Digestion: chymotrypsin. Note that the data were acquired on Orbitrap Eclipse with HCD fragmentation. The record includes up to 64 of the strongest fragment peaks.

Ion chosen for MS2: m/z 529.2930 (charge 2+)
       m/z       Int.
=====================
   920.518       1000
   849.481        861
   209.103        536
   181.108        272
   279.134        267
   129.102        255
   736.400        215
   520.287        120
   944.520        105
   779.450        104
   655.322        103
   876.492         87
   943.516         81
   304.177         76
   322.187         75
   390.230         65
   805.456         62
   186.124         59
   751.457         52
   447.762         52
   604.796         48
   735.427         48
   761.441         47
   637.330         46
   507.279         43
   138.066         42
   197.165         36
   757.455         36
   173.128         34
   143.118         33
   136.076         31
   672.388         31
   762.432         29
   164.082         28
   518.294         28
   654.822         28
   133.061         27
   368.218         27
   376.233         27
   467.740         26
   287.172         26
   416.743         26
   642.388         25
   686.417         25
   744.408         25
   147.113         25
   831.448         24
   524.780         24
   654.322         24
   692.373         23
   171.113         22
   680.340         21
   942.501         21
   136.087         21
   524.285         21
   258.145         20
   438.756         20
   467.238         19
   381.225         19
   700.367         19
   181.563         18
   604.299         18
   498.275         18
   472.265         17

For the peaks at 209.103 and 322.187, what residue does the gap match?
The distance between the peaks is 113.084, which fits the residue mass of leucine or isoleucine (L/I), 113.084.

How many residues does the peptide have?
Residue count: 9.

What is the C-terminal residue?
It is tyrosine (Y).

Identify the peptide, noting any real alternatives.
HAIVRTTPY (99%)

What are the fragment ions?
136.076 Imm-Y
181.108 a(2)
209.103 b(2)
279.134 y(2)
304.177 b(3)-H2O
322.187 b(3)
381.225 b(7)-H2O++
390.230 b(7)++
438.756 b(8)++
520.287 p-H2O++
637.330 y(5)
736.400 y(6)
751.457 a(7)
761.441 b(7)-H2O
762.432 b(7)-NH3
779.450 b(7)
849.481 y(7)
920.518 y(8)

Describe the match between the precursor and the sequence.
Calculated m/z 529.2931 implies an error of -0.2 ppm.

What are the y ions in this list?
y2, y5, y6, y7 and y8.

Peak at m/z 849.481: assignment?
The m/z 849.481 peak is y(7), meaning the last 7 residues (IVRTTPY), charge 1+.